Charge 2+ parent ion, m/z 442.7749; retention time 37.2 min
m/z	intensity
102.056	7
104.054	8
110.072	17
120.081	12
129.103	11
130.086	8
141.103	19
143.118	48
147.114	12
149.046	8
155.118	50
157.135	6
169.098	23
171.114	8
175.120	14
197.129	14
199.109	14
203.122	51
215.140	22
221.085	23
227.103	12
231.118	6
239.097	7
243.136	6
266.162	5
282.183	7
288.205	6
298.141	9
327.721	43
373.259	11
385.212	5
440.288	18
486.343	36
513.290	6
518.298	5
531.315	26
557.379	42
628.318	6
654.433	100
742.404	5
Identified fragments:
ion	m/z
y6	654.433
a2	203.122
y6^2	327.721
y5	557.379
y4	486.343
int(PA)	169.098
int(PA-CO)	141.103
y1	175.120
y3	373.259
immonium M	104.054
int(PAI)	282.183
b2	231.118
Call: VMPAIVVR
Chance of being right: 0.99
Competing matches: n/a
Chemical formula: C40H73N11O9S | Monoisotopic mass: 883.5313 Da | Precursor mass error: +4.4 ppm | Bond coverage: 5 of 7 | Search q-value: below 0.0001 | Protein match: Large ribosomal subunit protein uL14A (RPL23A, P0CX41) | Protein's organism: Saccharomyces cerevisiae | Precursor neutral mass: 883.535 Da

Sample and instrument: The biological material was derived from Saccharomyces cerevisiae. Experimental condition: material: mitochondria; genotype: wild type; method: Orbitrap Exploris 480, DDA positive mode. For digestion, trypsin was used. The spectra were recorded with HCD fragmentation.